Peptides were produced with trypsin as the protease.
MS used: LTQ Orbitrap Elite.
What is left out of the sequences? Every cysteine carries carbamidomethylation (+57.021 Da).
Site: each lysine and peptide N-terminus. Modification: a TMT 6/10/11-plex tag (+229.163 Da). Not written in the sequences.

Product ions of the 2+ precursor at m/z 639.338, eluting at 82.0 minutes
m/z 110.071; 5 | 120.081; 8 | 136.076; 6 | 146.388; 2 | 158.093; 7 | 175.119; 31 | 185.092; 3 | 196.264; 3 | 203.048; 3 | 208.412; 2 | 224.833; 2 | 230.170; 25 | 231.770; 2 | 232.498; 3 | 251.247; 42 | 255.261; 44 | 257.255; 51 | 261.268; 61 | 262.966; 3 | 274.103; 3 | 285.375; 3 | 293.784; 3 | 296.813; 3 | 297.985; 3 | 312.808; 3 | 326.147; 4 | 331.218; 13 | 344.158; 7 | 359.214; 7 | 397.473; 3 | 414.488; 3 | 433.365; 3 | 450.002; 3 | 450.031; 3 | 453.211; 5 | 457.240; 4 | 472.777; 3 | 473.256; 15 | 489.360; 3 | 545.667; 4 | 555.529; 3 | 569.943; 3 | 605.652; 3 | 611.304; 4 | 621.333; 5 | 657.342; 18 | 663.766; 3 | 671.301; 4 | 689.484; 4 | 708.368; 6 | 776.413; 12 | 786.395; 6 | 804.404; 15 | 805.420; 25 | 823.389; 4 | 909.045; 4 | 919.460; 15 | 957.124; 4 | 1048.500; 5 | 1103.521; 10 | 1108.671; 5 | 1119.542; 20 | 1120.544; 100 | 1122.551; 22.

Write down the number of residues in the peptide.
A total of 9 residues.

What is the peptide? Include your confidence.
{"ENPSFIGER": 0.99}

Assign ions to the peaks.
Imm-F (120.081) | y1-NH3 (158.093) | y1 (175.119) | tag ion (230.170) | a1 (331.218) | y3-NH3 (344.158) | b1 (359.214) | y4-NH3 (457.240) | b2 (473.256) | y5 (621.333) | b4 (657.342) | y6 (708.368) | a5 (776.413) | b5-H2O (786.395) | b5 (804.404) | y7 (805.420) | y8 (919.460)

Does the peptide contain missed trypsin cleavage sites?
No, none.

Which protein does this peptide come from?
Transporter (MGAL_10B032290, A0A8B6HIQ2), residues 687 to 695.